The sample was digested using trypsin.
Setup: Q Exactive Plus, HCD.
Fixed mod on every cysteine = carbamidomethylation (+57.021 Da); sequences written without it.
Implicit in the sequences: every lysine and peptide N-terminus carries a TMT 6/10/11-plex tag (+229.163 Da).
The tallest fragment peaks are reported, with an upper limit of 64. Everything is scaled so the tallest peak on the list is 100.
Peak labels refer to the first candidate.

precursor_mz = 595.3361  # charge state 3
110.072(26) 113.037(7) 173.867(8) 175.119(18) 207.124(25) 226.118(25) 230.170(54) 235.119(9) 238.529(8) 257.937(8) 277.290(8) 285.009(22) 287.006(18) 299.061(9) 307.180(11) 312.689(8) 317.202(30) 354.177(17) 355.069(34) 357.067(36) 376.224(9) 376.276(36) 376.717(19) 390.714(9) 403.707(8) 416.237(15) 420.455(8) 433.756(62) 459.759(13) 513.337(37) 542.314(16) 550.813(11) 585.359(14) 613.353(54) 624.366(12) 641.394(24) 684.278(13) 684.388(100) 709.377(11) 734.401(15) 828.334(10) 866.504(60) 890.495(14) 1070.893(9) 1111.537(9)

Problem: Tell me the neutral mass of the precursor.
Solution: M = (m/z − 1.00728) × 3 = 1782.986 Da.

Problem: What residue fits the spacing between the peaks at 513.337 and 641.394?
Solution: The interval measures 128.057 and matches glutamine (Q), residue mass 128.059.

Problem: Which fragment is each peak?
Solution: 376.276 = y1 +K | 513.337 = y2 +H | 641.394 = y3 +Q | 866.504 = y5 +PQ | 433.756 = y5²⁺ | 550.813 = y7²⁺ +PH | 734.401 = y12²⁺ | 317.202 = b1 +S | 542.314 = b4 +PAG | 613.353 = b5 +A | 684.388 = b6 +A | 624.366 = y3-NH3 | 312.689 = y3-NH3²⁺ | 376.717 = y4-NH3²⁺ | 585.359 = a5 | 207.124 = PH-CO internal | 226.118 = PQ internal | 235.119 = PH internal | 354.177 = PQQ internal | 110.072 = immonium H | 230.170 = tag ion

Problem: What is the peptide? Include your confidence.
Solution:
1. SPAGAAPHPQQHK, probability 99%

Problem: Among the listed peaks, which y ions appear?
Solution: y1, y2, y3, y5, y7 and y12.